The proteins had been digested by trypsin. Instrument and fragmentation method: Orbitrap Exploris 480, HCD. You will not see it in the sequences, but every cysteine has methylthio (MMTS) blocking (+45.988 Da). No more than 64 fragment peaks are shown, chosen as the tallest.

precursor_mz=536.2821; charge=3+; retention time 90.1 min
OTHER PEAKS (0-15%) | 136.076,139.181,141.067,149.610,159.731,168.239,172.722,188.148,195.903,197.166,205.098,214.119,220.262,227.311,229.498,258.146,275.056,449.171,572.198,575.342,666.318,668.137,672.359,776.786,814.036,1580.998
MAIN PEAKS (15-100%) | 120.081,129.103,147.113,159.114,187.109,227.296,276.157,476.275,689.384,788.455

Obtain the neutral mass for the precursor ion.
1605.824 Da, i.e. (m/z − 1.00728) × 3.

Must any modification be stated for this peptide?
None.

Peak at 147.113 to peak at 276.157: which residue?
They sit 129.044 apart, and that matches glutamate (E) (residue mass 129.043).

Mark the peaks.
120.081 = immonium F; 129.103 = y1-H2O; 147.113 = y1; 159.114 = a2; 187.109 = b2; 205.098 = int FG; 214.119 = int VN; 258.146 = y2-H2O; 276.157 = y2; 449.171 = int FGED; 476.275 = y4; 575.342 = y5; 672.359 = y6-NH3; 689.384 = y6; 788.455 = y7

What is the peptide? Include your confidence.
SVFGEDALVNVSIEK
Estimated confidence: secure

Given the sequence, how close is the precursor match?
The calculated m/z is 536.2823, so the error is -0.3 ppm.

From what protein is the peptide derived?
Coatomer subunit beta-1 (At4g31480, Q9SV21), residues 899 to 913 (other genes whose proteins hold it: 1).

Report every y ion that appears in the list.
y1, y2, y4, y5, y6 and y7.